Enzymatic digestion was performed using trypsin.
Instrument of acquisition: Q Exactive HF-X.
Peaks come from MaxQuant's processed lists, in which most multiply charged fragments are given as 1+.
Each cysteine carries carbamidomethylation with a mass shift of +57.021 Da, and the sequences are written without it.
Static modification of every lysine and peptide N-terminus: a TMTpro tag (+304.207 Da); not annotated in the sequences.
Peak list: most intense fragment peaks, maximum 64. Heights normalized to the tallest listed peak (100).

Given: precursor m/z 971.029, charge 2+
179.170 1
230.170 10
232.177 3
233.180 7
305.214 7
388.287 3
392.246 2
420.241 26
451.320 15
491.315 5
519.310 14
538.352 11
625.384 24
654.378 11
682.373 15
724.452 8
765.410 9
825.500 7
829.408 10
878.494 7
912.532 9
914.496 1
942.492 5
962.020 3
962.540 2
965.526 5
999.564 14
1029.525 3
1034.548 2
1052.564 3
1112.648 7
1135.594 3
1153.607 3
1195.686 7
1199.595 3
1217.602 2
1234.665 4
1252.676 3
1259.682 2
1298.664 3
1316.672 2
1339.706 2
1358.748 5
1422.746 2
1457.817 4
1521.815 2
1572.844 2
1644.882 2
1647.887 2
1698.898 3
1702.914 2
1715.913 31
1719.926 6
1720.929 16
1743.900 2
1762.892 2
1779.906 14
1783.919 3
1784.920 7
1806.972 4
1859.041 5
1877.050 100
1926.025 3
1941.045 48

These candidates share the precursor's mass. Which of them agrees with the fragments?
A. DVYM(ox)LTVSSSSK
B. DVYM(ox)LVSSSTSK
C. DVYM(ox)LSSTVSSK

Best fit: C
Matches (b and y ions) = 14 for A, 12 for B and 19 for C.

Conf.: confident
Peak labels: y1 (451.320); y2 (538.352); y3 (625.384); y4 (724.452); y5 (825.500); y6 (912.532); y7 (999.564); y8 (1112.648); y9 (1259.682); y10 (1422.746); y11 (1521.815); b1 (420.241); b2 (519.310); b3 (682.373); b4 (829.408); b5 (942.492); b6 (1029.525); b8 (1217.602); b9 (1316.672); y9-CH4SO (1195.686); y10-CH4SO (1358.748); y11-CH4SO (1457.817); b4-CH4SO (765.410); b5-CH4SO (878.494); b6-CH4SO (965.526); b7-CH4SO (1052.564); b8-CH4SO (1153.607); b8-H2O (1199.595); b9-CH4SO (1252.676); b9-H2O (1298.664); b10-CH4SO (1339.706); a1 (392.246); a2 (491.315); a3 (654.378); a5 (914.496); precursor-H2O 2+ (962.020); precursor (1941.045); whole tag (305.214)